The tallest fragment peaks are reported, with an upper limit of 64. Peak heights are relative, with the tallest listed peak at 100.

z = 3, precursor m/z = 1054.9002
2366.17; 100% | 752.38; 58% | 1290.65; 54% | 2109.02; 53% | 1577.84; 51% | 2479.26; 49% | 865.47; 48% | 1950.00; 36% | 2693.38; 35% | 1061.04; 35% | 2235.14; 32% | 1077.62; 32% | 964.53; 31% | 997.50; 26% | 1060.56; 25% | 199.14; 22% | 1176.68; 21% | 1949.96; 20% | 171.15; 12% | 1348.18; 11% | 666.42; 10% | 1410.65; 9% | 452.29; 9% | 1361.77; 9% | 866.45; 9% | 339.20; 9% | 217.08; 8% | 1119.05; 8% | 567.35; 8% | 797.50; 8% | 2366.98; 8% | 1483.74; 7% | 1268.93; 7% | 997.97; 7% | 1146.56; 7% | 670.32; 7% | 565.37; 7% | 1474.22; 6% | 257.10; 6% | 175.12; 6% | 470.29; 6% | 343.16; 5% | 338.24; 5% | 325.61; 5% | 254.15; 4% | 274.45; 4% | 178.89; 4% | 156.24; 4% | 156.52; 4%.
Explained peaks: y7 at 752.38, y8 +L at 865.47, y9 +V at 964.53, y10 +L at 1077.62, y11 +V at 1176.68, y13 +GQ at 1361.77, y15 +SE at 1577.84, y19 at 1950.00, y21++ +GI at 1060.56, y22 +D at 2235.14, y23 +M at 2366.17, y24 +L at 2479.26, y25++ +T at 1290.65, y26 +L at 2693.38, b2 +VV at 199.14, b5 +ASL at 470.29, b8 +LTL at 797.50, b4-H2O at 339.20, b5-H2O at 452.29, b6-H2O at 565.37, b7-H2O at 666.42, a2 at 171.15, SE internal at 217.08, DGIG internal at 343.16
Best hit: VVASLLTLMDGIGSEVSEGQVLVLGATNRPH, probability 0.99
PTMs: none | Molecular formula: C137H232N38O45S | Calculated monoisotopic mass: 3161.6754 Da | Precursor mass error: +1.0 ppm | Matched intensity: 71% | Protein: ATPase family gene 2 protein homolog A (AFG2A, Q8NB90) | Position in protein: 473-503 | Order not shown by the fragments: A3-L5, G11-I12, G13-V16, S17-E18, G19-Q20, G25-H31

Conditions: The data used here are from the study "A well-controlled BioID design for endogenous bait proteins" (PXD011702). This sample is of Homo sapiens origin. Sample conditions: strain: HCT116; material: cells; treatment: doxorubicin and biotin; dose: doxorubicin 1 µM; biotin 50 µM; time: 24 h; medium: McCoy's 5A with dialyzed FBS; extract: streptavidin enrichment of biotinylated proteins. Protein cleavage by trypsin. The mass spectrometer used for acquisition was Q Exactive. The peak lists were processed by MaxQuant, which moves fragments of known charge to their 1+ m/z.